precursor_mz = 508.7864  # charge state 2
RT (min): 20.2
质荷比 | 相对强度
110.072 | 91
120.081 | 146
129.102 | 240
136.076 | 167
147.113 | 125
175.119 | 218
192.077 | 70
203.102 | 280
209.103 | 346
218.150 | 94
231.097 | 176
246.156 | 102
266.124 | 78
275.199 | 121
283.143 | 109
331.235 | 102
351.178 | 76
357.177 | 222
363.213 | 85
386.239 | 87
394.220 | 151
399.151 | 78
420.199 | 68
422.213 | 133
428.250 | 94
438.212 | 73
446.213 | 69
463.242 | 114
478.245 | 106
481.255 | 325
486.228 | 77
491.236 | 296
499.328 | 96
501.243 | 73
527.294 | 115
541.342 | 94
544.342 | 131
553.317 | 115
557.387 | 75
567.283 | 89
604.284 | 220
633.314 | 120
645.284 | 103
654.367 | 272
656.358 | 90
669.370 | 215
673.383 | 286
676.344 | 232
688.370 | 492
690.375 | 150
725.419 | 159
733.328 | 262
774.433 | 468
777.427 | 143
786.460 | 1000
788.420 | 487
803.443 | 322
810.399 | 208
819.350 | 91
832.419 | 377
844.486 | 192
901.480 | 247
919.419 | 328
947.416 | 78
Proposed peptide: TELENVIAK
P(correct): 0.99
Other possibilities: none close
Modifications: none | Chemical formula: C44H77N11O16 | Precursor error: +3.2 ppm | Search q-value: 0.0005 | Taxon: Chlamydomonas reinhardtii
Annotated peaks: [(786.460, "y7"), (673.383, "y6"), (203.102, "a2"), (129.102, "y1-H2O"), (231.097, "b2"), (544.342, "y5"), (147.113, "y1"), (331.235, "y3"), (218.150, "y2"), (656.358, "y6-NH3")]

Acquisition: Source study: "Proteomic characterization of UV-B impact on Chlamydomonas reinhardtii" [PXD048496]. Origin (species): Chlamydomonas reinhardtii. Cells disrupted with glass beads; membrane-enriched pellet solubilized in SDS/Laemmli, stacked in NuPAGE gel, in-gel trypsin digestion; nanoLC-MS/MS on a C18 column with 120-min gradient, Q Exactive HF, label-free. The sample: material: cells, membrane-enriched pellet; treatment: UV-B; time: 16 h; medium: High Salt Medium. The protease used was trypsin. Recorded on Q Exactive HF.